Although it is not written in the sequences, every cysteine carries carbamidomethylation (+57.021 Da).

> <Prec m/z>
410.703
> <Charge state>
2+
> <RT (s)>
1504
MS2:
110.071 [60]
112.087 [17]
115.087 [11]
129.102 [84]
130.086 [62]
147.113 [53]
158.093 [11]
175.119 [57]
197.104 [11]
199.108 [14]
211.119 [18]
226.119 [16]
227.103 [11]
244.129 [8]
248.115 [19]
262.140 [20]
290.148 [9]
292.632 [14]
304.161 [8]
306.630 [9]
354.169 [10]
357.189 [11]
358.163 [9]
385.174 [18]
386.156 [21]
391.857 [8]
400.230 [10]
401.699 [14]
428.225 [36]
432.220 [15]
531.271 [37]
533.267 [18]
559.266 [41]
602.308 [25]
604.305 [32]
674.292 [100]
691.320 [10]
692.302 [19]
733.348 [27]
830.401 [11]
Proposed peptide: AREAMDK 0.98
Elemental formula: C32H57N11O12S
Intensity explained: 52%
Cleavages seen: 4 of 6
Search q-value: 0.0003
Order not fixed by the main ion series: A1-E3
Matched peaks: 147.113 [y1 +K]; 262.140 [y2 +D]; 357.189 [b3 +ARE]; 428.225 [b4 +A]; 559.266 [b5 +M]; 674.292 [b6 +D]; 129.102 [y1-H2O]; 130.086 [y1-NH3]; 244.129 [y2-H2O]; 211.119 [b2-NH3]; 400.230 [a4]; 531.271 [a5]; 401.699 [parent-H2O^2]; 112.087 [Imm-R-NH3]

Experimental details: The digestion used trypsin. Measured on Orbitrap Exploris 480 (HCD).